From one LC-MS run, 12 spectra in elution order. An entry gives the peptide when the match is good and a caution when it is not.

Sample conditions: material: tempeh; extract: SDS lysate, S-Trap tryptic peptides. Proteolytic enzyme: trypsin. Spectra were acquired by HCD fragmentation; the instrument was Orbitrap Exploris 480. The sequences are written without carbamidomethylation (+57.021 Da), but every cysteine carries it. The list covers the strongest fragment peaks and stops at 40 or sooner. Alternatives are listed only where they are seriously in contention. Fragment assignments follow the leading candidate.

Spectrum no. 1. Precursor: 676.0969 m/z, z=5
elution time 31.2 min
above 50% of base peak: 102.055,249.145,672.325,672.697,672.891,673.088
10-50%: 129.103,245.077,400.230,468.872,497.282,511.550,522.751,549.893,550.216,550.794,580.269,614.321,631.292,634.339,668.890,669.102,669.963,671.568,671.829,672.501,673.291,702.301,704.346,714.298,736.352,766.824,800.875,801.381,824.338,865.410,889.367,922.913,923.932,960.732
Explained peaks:
400.230  y3
497.282  y4
249.145  y4++
634.339  y5
614.321  y10++
671.829  y11++
736.352  y12++
800.875  y13++
865.410  y14++
922.913  y15++
522.751  b9++
580.269  b10++
702.301  b12++
766.824  b13++
511.550  b13+++
824.338  b14++
549.893  b14+++
960.732  b24+++
672.501  precursor-H2O^5
672.697  precursor-NH3^5
245.077  internal ED
102.055  imm E
672.325  y11++ 13C
801.381  y13++ 13C
Putative IDs:
1. RPSHGKHEDDEDEDEEEDQPRPDHPPQR	0.90

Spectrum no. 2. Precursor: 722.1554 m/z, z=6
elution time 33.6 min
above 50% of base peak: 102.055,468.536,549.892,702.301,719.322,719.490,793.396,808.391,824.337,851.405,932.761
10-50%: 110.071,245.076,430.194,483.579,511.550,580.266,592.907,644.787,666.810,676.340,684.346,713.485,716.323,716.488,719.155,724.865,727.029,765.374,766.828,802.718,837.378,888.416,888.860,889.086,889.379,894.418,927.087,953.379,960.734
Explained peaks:
676.340  y11++
724.865  y12++
483.579  y12+++
793.396  y13++
684.346  y17+++
727.029  y18+++
765.374  y19+++
808.391  y20+++
851.405  y21+++
894.418  y22+++
932.761  y23+++
580.266  b10++
644.787  b11++
430.194  b11+++
702.301  b12++
468.536  b12+++
766.828  b13++
511.550  b13+++
824.337  b14++
549.892  b14+++
888.860  b15++
592.907  b15+++
953.379  b16++
960.734  b24+++
719.155  precursor-H2O^6
719.322  precursor-NH3^6
245.076  internal ED
102.055  imm E
110.071  imm H
719.490  precursor-NH3^6 13C
Putative IDs:
1. RPSHGKHEDDEDEDEEEDQPRPDHPPQRPSRPEQQE	0.90

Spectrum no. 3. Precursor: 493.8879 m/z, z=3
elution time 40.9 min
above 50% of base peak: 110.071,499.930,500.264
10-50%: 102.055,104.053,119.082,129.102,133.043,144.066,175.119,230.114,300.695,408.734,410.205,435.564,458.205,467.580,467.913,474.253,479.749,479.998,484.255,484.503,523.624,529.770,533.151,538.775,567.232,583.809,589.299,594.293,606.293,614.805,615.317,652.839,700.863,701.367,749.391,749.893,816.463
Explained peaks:
300.695  y5++
816.463  y7
408.734  y7++
474.253  y8++
538.775  y9++
533.151  b4
129.102  y1-H2O
529.770  y9-H2O++
133.043  a1
102.055  imm E
104.053  imm M
Putative IDs:
1. CCT[Dehydrated]EMSELRSPK	0.30
2. CCTE[Dehydrated]MSELRSPK	0.10
The doubt is over which residue is modified.

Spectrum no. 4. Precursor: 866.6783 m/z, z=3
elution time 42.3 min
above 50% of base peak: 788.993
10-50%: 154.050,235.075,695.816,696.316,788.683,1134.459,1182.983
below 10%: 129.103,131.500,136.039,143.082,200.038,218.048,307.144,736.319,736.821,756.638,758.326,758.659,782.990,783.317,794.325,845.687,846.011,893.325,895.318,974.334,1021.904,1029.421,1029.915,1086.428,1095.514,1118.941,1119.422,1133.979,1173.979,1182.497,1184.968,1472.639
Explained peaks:
307.144  y2
893.325  y7
695.816  y11++
235.075  b2
129.103  y1-H2O
696.316  y11++ 13C
Putative IDs:
1. SM[Oxidation]PPQCSCEDIRLN[Deamidated]SCHSDCK	0.55

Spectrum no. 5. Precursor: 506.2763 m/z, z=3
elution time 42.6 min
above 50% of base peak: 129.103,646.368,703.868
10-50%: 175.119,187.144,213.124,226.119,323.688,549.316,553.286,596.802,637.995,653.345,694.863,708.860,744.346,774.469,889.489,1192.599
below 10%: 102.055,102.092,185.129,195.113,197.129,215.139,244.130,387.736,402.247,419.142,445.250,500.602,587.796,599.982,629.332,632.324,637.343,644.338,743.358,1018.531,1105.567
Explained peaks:
175.119  y1
402.247  y3
549.316  y4
646.368  y5
323.688  y5++
774.469  y6
387.736  y6++
889.489  y7
445.250  y7++
1018.531  y8
1105.567  y9
553.286  y9++
1192.599  y10
596.802  y10++
653.345  y11++
694.863  y12++
743.358  b7
587.796  y10-H2O++
644.338  y11-H2O++
195.113  b2-NH3
500.602  precursor-NH3+++
197.129  internal T[Dehydrated]I
244.130  internal DK
419.142  internal SSED
102.055  imm E
Putative IDs:
1. KT[Dehydrated]ISSEDKPFNLR	0.90

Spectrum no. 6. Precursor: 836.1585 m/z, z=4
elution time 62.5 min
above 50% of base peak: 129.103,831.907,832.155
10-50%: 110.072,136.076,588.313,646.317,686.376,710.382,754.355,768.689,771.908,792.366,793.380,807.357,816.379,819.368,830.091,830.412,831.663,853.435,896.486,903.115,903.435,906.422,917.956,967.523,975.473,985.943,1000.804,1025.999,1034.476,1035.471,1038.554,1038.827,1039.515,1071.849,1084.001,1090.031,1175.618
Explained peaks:
710.382  y6
896.486  y8
967.523  y9
1038.554  y10
1175.618  y11
588.313  y11++
686.376  y13++
771.908  y15++
853.435  y16++
917.956  y17++
975.473  y18++
1025.999  y19++
1090.031  y20++
903.115  y25+++
1038.827  y28+++
1071.849  y29+++
807.357  b7
906.422  b8
1035.471  b9
646.317  b11++
754.355  b13++
985.943  b17++
1034.476  b18++
1084.001  b19++
768.689  b20+++
792.366  b21+++
831.663  precursor-H2O++++
831.907  precursor-NH3++++
110.072  imm H
136.076  imm Y
832.155  precursor-NH3++++ 13C
Putative IDs:
1. KVDEYGN[Deamidated]VEKQTDEYGNPVHAASVTYVATR	0.90

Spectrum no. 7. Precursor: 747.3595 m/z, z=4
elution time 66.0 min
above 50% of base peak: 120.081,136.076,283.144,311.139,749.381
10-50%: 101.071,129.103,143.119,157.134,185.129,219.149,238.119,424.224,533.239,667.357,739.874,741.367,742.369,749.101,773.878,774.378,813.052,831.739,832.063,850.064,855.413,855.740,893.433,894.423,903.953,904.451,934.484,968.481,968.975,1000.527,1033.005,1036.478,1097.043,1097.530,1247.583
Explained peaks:
741.367  y7
773.878  y13++
903.953  y15++
968.481  y16++
1097.043  y18++
774.378  y19+++
311.139  b2
424.224  b3
129.103  y1-H2O
283.144  a2
157.134  internal LA-CO
185.129  internal LA
101.071  imm Q
120.081  imm F
136.076  imm Y
904.451  y15++ 13C
968.975  y16++ 13C
Putative IDs:
1. FYLAGNQEQEFLKYQQEQ[Deamidated]GGHQSQK	0.25
2. FYLAGNQEQEFLKYQQ[Deamidated]EQGGHQSQK	0.20
3. FYLAGNQEQEFLKYQ[Deamidated]QEQGGHQSQK	0.20
4. FYLAGNQEQEFLKYQQEQGGHQ[Deamidated]SQK	0.10
The doubt is over which residue is modified.

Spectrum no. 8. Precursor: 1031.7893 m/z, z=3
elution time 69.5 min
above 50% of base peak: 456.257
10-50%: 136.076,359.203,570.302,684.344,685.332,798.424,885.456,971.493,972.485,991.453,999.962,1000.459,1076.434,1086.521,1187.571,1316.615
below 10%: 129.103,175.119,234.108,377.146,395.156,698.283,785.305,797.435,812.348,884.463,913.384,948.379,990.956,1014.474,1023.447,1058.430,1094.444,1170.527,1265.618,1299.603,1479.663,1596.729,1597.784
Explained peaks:
175.119  y1
359.203  y3
456.257  y4
570.302  y5
684.344  y6
797.435  y7
884.463  y8
971.493  y9
1086.521  y10
1187.571  y11
1316.615  y12
1479.663  y13
999.962  y18++
395.156  b4
1094.444  b11
990.956  y18-H2O++
991.453  y18-NH3++
377.146  b4-H2O
698.283  b7-H2O
785.305  b8-H2O
948.379  b9-H2O
1076.434  b11-H2O
136.076  imm Y
1000.459  y18++ 13C
Putative IDs:
1. GSYSYGTSYGAPYGTTYETN[Deamidated]SSINNPPSR via the M+1 peak	0.70
2. GSYSYGTSYGAPYGTTYETNSSIN[Deamidated]NPPSR via the M+1 peak	0.20

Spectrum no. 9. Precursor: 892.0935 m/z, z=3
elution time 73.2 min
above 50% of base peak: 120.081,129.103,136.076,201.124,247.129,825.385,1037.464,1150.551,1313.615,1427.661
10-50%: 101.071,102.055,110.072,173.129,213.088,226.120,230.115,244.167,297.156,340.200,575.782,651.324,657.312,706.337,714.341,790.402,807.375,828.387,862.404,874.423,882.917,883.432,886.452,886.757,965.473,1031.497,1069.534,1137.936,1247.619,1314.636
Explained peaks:
247.129  y2
1247.619  y13
651.324  b6
825.385  b8
1037.464  b10
1150.551  b11
575.782  b11++
1313.615  b12
657.312  b12++
1427.661  b13
714.341  b13++
862.404  b16++
807.375  b8-H2O
173.129  internal VT-CO
201.124  internal VT
213.088  internal PD
226.120  internal PQ
230.115  internal QT
297.156  internal PQA
101.071  imm Q
110.072  imm H
136.076  imm Y
Putative IDs:
1. HNIGQTSSPDIYNPQAGSVTTATSLD	0.90

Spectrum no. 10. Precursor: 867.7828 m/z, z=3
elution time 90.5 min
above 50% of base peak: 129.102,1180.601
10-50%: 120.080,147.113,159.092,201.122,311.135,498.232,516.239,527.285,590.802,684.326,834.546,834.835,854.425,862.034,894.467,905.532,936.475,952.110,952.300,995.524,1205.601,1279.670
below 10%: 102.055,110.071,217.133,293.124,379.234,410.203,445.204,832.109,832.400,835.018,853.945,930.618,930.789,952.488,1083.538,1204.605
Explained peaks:
147.113  y1
936.475  y9
1083.538  y10
1180.601  y11
590.802  y11++
1279.670  y12
853.945  y17++
445.204  b6
516.239  b7
684.326  b9
894.467  b11
129.102  y1-H2O
201.122  y2-NH3
498.232  b7-H2O
1204.605  b15-H2O
379.234  internal PAPI
527.285  internal PGSSVV
120.080  imm F
1205.601  b15-H2O 13C
Putative IDs:
1. AASGSAAPAPIPGSSVVPFTTMQSAVAK via the M+1 peak	0.90

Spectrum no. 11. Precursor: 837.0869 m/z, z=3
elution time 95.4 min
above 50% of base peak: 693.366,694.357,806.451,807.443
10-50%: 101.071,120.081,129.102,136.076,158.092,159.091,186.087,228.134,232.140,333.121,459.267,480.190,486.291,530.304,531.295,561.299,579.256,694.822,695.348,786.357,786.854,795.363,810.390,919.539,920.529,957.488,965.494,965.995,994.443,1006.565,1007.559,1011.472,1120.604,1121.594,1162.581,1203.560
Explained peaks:
232.140  y2
459.267  y4
530.304  y5
693.366  y6
806.451  y7
919.539  y8
1006.565  y9
1121.594  y10
561.299  y10++
965.995  y17++
1162.581  y20++
186.087  b2
333.121  b3
480.190  b4
579.256  b5
1203.560  b10
694.822  b12++
795.363  b7-H2O
786.854  b14-H2O++
158.092  a2
228.134  internal NL
120.081  imm F
136.076  imm Y
Putative IDs:
1. NAM[Oxidation]FVPHYNLNAN[Deamidated]SIIYALNGR	0.50
2. NAM[Oxidation]FVPHYNLNANSIIYALNGR via the M+1 peak	0.35

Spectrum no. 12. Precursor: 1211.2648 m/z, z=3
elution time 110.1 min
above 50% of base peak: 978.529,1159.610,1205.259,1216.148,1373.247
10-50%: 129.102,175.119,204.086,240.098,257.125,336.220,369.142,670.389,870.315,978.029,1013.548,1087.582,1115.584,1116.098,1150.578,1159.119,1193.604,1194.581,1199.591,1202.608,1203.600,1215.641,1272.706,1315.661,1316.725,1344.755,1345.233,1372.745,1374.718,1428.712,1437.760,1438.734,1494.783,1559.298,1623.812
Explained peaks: no ion series assigned
Putative IDs: no reliable match